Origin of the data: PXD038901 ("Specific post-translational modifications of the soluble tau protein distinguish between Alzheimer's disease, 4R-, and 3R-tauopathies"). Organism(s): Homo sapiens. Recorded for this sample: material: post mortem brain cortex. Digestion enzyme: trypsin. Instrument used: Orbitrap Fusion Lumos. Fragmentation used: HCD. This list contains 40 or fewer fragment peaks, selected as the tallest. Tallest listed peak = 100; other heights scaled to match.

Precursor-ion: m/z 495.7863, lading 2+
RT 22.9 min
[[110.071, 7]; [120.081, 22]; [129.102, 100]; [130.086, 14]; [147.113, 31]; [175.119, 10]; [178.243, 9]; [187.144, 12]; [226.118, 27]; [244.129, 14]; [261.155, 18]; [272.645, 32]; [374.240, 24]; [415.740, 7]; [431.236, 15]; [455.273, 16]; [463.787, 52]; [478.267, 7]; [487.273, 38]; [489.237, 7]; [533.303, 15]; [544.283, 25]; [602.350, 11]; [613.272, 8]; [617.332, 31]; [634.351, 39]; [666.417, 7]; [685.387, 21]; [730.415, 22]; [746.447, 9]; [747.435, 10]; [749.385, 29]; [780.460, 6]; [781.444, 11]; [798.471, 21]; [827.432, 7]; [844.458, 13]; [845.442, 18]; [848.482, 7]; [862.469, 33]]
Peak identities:
* 147.113 = y1 +K
* 261.155 = y2 +N
* 374.240 = y3 +L
* 602.350 = y5 +LD
* 749.385 = y6 +M[Oxidation]
* 862.469 = y7 +L
* 617.332 = b5
* 730.415 = b6 +L
* 844.458 = b7 +N
* 129.102 = y1-H2O
* 130.086 = y1-NH3
* 244.129 = y2-NH3
* 685.387 = y6-CH4SO
* 798.471 = y7-CH4SO
* 845.442 = y7-NH3
* 666.417 = b6-CH4SO
* 780.460 = b7-CH4SO
* 827.432 = b7-NH3
* 463.787 = precursor-CH4SO 2+
* 487.273 = precursor-NH3 2+
* 489.237 = int(LM[Oxidation]LD)
Match: KLM[Oxidation]LDLNK (0.99)
Share of listed intensity explained: 64%
Bond coverage: 6 of 7
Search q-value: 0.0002
Protein: Trifunctional enzyme subunit beta, mitochondrial (HADHB, P55084)
Measured neutral mass: 989.558 Da
Order not fixed by the main ion series: L4-D5